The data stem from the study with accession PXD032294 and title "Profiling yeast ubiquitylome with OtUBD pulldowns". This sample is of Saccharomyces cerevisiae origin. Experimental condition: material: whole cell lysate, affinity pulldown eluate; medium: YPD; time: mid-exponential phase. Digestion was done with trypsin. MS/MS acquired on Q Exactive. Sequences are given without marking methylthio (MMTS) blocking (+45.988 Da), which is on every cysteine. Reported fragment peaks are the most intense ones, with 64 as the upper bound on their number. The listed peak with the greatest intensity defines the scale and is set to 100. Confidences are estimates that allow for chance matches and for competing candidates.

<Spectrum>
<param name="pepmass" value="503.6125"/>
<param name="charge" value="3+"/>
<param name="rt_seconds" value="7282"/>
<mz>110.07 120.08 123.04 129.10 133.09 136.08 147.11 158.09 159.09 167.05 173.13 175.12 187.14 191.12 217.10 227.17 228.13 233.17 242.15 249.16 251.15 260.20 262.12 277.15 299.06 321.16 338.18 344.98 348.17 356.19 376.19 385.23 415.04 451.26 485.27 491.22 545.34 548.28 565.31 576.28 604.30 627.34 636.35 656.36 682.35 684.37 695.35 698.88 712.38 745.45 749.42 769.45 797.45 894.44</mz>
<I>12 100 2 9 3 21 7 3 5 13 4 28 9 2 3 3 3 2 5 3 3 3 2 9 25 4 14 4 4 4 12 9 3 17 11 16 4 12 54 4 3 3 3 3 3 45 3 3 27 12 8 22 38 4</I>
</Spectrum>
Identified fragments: y(1) +R 175.12, y(2) +Y 338.18, y(3) +L 451.26, y(4) +N 565.31, y(5) +F 712.38, b(2) +IL 227.17, b(6) 684.37, b(7) +L 797.45, y(1)-17 158.09, y(2)-17 321.16, y(4)-17 548.28, y(5)-17 695.35, a(7) 769.45, int. NL 228.13, int. LY-28 249.16, int. FN 262.12, int. LY 277.15, imm(F) 120.08, imm(Y) 136.08
Best candidate: ILRDEGLFNLYR (prob. 0.99)
Modified residues: none
Calculated monoisotopic mass: 1507.8147 Da
Measured neutral mass: 1507.816 Da
Order not fixed by the main ion series: R3-G6